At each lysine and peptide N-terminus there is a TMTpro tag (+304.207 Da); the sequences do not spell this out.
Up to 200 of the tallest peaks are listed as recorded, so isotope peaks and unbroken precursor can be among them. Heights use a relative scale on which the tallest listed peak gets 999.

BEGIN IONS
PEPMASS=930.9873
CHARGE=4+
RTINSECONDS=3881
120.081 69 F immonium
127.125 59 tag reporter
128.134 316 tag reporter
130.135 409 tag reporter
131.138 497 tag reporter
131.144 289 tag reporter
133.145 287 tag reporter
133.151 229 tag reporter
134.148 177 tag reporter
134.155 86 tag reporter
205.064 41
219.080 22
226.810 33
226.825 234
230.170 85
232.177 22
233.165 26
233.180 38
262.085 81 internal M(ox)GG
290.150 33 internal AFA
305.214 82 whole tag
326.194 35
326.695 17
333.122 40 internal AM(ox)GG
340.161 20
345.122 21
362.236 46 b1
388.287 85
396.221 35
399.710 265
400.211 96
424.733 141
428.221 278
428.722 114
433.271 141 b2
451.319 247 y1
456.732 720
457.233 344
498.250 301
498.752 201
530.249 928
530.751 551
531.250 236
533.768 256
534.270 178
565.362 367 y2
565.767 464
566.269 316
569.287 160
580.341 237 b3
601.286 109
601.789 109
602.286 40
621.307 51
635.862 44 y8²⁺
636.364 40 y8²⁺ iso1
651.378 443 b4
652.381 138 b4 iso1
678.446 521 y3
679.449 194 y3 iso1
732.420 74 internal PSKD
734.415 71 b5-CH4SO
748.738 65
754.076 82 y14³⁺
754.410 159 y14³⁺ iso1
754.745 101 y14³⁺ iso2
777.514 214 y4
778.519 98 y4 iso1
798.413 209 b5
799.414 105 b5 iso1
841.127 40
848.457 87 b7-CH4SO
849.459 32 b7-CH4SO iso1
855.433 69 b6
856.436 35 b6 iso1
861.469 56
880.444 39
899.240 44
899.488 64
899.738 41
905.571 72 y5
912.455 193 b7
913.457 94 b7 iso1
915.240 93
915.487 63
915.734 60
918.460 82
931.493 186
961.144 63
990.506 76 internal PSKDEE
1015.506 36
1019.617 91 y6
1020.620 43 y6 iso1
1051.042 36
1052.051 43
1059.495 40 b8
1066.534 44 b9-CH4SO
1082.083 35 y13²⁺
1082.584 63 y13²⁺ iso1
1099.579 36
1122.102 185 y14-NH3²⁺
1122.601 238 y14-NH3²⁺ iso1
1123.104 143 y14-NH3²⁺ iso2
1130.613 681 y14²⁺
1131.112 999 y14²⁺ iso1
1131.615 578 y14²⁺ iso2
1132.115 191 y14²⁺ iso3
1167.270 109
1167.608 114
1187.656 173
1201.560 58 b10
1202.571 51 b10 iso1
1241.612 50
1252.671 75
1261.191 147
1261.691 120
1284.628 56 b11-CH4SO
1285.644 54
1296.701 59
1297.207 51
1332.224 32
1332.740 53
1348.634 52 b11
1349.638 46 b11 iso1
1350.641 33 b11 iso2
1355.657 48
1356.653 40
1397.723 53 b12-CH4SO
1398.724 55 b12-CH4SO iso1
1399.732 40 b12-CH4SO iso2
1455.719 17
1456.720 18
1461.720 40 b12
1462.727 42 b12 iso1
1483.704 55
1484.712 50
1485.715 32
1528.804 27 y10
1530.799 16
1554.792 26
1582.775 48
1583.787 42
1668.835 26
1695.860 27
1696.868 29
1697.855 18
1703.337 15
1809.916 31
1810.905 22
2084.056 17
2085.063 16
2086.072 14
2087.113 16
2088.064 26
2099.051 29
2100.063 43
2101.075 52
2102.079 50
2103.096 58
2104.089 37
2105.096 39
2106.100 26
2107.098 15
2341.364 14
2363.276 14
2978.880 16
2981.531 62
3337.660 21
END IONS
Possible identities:
1. GAFAM(ox)GGM(ox)AAFIPSKDEEHNNQVLNK: 0.99
PTMs: oxidation on M5 and oxidation on M8 | Elemental formula: C144[13C]21H261N37[15N]6O49S2 | Precursor mass error: -0.5 ppm | Intensity explained: 52% | Backbone bonds with an ion: 20 of 25 | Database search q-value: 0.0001 | Neutral mass: 3719.920 Da | Order taken from the database: S14-D16, H19-N20

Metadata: Digestion was done with trypsin. Acquired on Orbitrap Fusion Lumos.